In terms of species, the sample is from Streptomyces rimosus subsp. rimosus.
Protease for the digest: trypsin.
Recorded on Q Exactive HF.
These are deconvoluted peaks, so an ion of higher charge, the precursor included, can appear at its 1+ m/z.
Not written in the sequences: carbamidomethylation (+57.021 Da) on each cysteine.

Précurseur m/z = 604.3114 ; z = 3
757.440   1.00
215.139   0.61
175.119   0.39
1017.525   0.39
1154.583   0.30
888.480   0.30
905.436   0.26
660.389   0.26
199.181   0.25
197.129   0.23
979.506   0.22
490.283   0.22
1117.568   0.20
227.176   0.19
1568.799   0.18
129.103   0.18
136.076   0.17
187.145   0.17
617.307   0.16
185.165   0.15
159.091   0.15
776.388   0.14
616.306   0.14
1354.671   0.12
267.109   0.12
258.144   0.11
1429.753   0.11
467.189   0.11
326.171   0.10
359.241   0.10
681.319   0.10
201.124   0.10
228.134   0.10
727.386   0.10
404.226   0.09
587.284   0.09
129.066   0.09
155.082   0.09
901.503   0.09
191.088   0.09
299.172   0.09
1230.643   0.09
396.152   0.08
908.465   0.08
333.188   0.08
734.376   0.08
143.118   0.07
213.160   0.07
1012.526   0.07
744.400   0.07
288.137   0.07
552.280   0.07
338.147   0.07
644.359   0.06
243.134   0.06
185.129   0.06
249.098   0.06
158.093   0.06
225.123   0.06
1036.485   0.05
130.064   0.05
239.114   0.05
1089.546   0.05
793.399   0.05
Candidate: EITLAEHEMPGLMAIR [0.99]
Chemical formula: C78H131N21O24S2 | Calculated monoisotopic mass: 1809.9117 Da | Precursor error: +0.4 ppm | Intensity explained: 54% | Bond coverage: 11 of 15 | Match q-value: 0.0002 | Protein match: Adenosylhomocysteinase (ahcY, A0ABY3Z5Q4) | Protein's organism: Streptomyces rimosus
Fragment annotation: 155.082 int. PG | 158.093 y1-NH3 | 175.119 y1 | 185.129 int. LA | 215.139 a2 | 225.123 b2-H2O | 239.114 int. EH-CO | 243.134 b2 | 249.098 int. EH-H2O | 267.109 int. EH | 326.171 b3-H2O | 338.147 int. AEH | 359.241 y3 | 396.152 int. EHE | 467.189 int. AEHE | 490.283 y4 | 660.389 y6 | 734.376 y13(2+) | 757.440 y7 | 888.480 y8 | 905.436 b8-H2O | 1017.525 y9 | 1036.485 b9-H2O | 1154.583 y10 | 1354.671 y12 | 1568.799 y14